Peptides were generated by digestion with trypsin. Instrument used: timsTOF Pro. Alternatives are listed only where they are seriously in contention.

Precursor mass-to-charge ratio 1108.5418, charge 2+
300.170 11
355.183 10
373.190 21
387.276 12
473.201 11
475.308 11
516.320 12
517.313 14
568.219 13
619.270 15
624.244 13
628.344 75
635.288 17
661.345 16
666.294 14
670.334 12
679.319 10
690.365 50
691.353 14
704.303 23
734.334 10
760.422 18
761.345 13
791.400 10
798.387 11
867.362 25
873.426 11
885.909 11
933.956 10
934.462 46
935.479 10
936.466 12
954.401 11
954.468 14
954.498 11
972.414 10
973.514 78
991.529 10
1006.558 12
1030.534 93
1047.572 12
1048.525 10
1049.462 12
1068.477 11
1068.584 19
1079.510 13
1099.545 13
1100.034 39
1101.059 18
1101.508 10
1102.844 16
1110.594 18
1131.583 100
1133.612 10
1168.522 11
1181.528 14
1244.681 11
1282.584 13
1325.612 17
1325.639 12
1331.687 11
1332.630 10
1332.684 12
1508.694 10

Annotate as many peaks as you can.
387.276,y3
516.320,y4
690.365,y5
973.514,y8
1030.534,y9
1131.583,y10
1244.681,y11
1331.687,y12
791.400,y14(2+)
373.190,b3
635.288,b5
972.414,b8
355.183,b3-H2O
704.303,b6-H2O
867.362,b7-H2O
954.401,b8-H2O
1168.522,b10-H2O
1508.694,b14-H2O
1099.545,parent-H2O(2+)
1100.034,parent-NH3(2+)
1332.684,y12 isotope

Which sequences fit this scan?
SWVFDSYSLTGPSVC(pam)ELVR
Reliability: near certain, 99%
Other possibilities: -

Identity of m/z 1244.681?
Ion y11 is the peak at m/z 1244.681: the last 11 residues (LTGPSVCELVR), charge 1+.